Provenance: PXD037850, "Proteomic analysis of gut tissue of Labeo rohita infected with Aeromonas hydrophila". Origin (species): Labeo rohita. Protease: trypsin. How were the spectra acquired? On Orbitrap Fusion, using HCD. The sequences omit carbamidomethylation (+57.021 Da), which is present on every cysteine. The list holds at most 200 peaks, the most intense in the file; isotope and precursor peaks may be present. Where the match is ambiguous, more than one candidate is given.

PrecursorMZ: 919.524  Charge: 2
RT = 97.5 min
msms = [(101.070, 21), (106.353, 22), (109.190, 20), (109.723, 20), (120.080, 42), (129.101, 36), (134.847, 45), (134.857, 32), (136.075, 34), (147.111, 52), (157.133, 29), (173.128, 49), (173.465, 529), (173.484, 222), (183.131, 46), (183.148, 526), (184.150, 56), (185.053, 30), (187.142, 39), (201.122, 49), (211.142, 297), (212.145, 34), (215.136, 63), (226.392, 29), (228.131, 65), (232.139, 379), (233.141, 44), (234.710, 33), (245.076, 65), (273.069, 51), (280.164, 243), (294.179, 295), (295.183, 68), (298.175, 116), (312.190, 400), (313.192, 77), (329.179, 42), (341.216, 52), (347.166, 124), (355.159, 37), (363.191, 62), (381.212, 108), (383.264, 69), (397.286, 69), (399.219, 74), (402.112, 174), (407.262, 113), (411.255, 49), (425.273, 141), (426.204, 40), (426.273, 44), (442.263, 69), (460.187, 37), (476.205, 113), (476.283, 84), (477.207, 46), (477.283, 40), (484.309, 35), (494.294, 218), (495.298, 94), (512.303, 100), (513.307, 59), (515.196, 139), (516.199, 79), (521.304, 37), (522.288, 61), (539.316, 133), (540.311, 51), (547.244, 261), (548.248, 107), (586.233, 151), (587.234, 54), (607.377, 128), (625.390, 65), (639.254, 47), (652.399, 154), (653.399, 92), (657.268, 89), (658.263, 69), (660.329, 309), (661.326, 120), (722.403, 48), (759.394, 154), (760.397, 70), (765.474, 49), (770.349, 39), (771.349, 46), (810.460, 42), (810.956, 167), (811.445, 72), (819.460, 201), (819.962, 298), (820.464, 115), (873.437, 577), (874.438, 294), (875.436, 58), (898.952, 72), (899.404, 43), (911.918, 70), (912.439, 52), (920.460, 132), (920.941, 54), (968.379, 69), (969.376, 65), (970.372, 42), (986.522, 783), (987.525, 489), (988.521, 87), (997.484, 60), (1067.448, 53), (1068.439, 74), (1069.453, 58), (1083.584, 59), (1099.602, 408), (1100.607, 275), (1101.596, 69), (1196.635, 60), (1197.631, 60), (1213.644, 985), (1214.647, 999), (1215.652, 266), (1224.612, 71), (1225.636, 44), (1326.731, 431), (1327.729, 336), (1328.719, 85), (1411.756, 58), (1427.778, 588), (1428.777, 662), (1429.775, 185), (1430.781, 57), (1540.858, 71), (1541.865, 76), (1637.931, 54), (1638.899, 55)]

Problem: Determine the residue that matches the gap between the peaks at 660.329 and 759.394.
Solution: The gap comes to 99.065. The residue that fits is valine (V), residue mass 99.068.

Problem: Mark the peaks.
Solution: 232.14 y2 +GR, 347.17 y3 +N(+0.98), 476.21 y4 +E, 547.24 y5 +A, 660.33 y6 +L, 759.39 y7 +V, 873.44 y8 +N, 986.52 y9 +I, 1099.60 y10 +L, 1213.64 y11 +N, 1326.73 y12 +I, 1427.78 y13 +T, 1540.86 y14 +I, 819.46 y15^2 +P, 201.12 b2 +LS, 298.18 b3 +P, 411.26 b4 +I, 512.30 b5 +T, 625.39 b6 +I, 810.46 y15-18^2, 280.16 b3-18, 494.29 b5-18, 607.38 b6-18, 722.40 b7-17, 173.13 a2, 383.26 a4, 484.31 a5, 183.15 internal-PI-28, 187.14 internal-IT-28, 211.14 internal-PI, 215.14 internal-IT, 228.13 internal-IN, 245.08 internal-EN(+0.98), 294.18 internal-PIT-18, 312.19 internal-PIT, 329.18 internal-TIN, 341.22 internal-INL, 399.22 internal-SPIT, 425.27 internal-PITI, 442.26 internal-ITIN, 539.32 internal-PITIN, 652.40 internal-PITINL, 184.15 internal-PI-28 13C, 212.15 internal-PI 13C, 233.14 y2 13C, 295.18 internal-PIT-18 13C, 313.19 internal-PIT 13C, 426.27 internal-PITI 13C, 477.21 y4 13C, 495.30 b5-18 13C, 513.31 b5 13C, 548.25 y5 13C, 653.40 internal-PITINL 13C, 661.33 y6 13C, 760.40 y7 13C, 819.96 y15^2 13C, 820.46 y15^2 13C2, 874.44 y8 13C, 875.44 y8 13C2, 987.53 y9 13C, 988.52 y9 13C2, 1100.61 y10 13C, 1214.65 y11 13C, 1215.65 y11 13C2, 1327.73 y12 13C, 1428.78 y13 13C, 1429.78 y13 13C2, 1430.78 y13 13C3, 1541.87 y14 13C

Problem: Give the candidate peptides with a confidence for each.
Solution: {"LSPITINLINVLAEN(+0.98)GR": "high"}